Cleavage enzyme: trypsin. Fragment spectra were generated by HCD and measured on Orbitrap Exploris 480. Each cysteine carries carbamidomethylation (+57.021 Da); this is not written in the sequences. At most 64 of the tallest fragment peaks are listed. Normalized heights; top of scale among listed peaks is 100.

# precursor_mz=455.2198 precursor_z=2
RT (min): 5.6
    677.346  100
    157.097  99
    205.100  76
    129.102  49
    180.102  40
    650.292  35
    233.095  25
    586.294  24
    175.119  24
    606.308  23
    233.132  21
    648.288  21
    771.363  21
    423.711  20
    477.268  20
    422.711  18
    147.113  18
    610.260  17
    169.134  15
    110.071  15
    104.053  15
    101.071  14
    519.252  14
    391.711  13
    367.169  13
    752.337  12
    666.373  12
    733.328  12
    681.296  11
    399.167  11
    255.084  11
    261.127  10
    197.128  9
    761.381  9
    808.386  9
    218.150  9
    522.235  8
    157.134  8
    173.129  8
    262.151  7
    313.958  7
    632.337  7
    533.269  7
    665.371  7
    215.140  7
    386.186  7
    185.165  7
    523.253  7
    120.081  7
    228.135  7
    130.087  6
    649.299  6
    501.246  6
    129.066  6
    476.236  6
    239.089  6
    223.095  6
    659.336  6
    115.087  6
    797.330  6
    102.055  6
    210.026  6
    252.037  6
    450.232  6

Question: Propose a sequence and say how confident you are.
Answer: TMAEGTTAK (prob. 99%)

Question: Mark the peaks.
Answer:
  102.06 E immonium
  104.05 M immonium
  129.10 y1-H2O
  130.09 y1-NH3
  147.11 y1
  205.10 a2
  218.15 y2
  233.10 b2
  477.27 y5
  606.31 y6
  659.34 y7-H2O
  677.35 y7
  808.39 y8